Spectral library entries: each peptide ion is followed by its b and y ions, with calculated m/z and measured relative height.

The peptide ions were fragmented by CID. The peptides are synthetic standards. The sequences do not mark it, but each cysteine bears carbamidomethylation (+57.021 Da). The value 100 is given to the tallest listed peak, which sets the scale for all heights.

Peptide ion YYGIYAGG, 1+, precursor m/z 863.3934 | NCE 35
327.134 6 b2
367.161 12 y4
384.155 13 b3
480.245 2 y5
497.239 20 b4
537.267 6 y6
660.303 37 b5
700.330 2 y7
731.340 100 b6
788.361 32 b7

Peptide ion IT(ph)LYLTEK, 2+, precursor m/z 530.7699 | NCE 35
276.155 6 y2
295.105 23 b2
327.179 2 y5++
377.203 32 y3
383.721 20 y6++
408.189 4 b3
474.228 18 y7++
490.287 41 y4
571.253 11 b4
653.350 82 y5
684.337 4 b5
766.435 100 y6
785.384 1 b6
914.427 2 b7
947.449 34 y7

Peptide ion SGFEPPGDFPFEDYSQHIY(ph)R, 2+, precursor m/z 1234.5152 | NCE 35
418.149 1 y2
531.233 2 y3
668.292 4 y4
672.299 1 b7
787.326 7 b8
841.356 3 y12++
883.382 3 y6
927.380 3 y14++
934.394 5 b9
975.907 29 y15++
1024.433 100 y16++
1025.944 11 b18++
1046.446 10 y7
1088.954 2 y17++
1161.472 5 y8
1162.488 7 y18++
1178.515 1 b11
1307.558 2 b12
1422.585 2 b13
1437.583 3 y10
1534.636 9 y11
1585.648 2 b14
1681.705 17 y12
1796.732 1 y13
1800.739 1 b16
1950.806 2 y15

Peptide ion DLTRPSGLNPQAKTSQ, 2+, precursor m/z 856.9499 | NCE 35
335.156 2 y3
463.251 13 y4
486.267 12 b4
526.280 5 b10++
534.288 12 y5
590.309 5 b11++
614.320 2 y12++
625.828 18 b12++
662.347 2 y6
670.352 4 b6
689.875 5 b13++
692.371 4 y13++
727.373 6 b7
740.399 65 b14++
742.894 10 y14++
759.400 40 y7
783.915 33 b15++
799.436 55 y15++
840.457 24 b8
873.442 5 y8
954.500 100 b9
1043.548 3 y10
1051.553 4 b10
1179.612 33 b11
1227.633 14 y12
1250.649 48 b12
1378.744 16 b13
1383.734 2 y13

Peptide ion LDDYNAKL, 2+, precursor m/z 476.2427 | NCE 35
229.118 38 b2
260.197 11 y2
304.674 2 y5++
331.234 7 y3
344.145 17 b3
410.695 43 b7++
419.701 5 y7++
445.277 17 y4
507.209 4 b4
608.340 21 y5
621.251 5 b5
692.289 14 b6
723.367 100 y6
820.384 20 b7
838.394 33 y7